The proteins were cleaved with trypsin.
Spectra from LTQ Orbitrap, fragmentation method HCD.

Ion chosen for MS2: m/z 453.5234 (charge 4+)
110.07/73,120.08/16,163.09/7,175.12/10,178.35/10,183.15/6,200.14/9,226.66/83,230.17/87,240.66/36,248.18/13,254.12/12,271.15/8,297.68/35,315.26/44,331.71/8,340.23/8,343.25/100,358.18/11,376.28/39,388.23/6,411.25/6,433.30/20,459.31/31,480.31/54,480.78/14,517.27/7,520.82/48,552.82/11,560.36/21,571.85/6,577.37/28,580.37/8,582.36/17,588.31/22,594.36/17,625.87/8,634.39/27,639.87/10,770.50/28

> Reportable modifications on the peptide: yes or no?
Yes, it has a TMT 6/10/11-plex tag on the N-terminus, oxidation on M10 and a TMT 6/10/11-plex tag on K11.

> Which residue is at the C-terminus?
K, lysine.

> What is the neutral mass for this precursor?
The calculation (m/z − 1.00728) × 4 returns 1810.064 Da.

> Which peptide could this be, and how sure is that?
#1 (tmt)-LHNINRPLTM(ox)K(tmt) 99%

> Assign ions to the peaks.
110.07 (imm(H)), 230.17 (intact tag), 240.66 (b2++), 271.15 (internal-NR), 297.68 (b3++), 315.26 (a1), 343.25 (b1), 376.28 (y1), 411.25 (b5++), 459.31 (y2-CH4SO), 480.31 (b2), 480.78 (b6-NH3++), 520.82 (y7-CH4SO++), 552.82 (y7++), 560.36 (y3-CH4SO), 594.36 (b3), 770.50 (y5-CH4SO)

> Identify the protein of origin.
Trans-acting T-cell-specific transcription factor GATA-3 (GATA3, P23771, Homo sapiens), residues 347 to 357 (other genes whose proteins hold it: 1).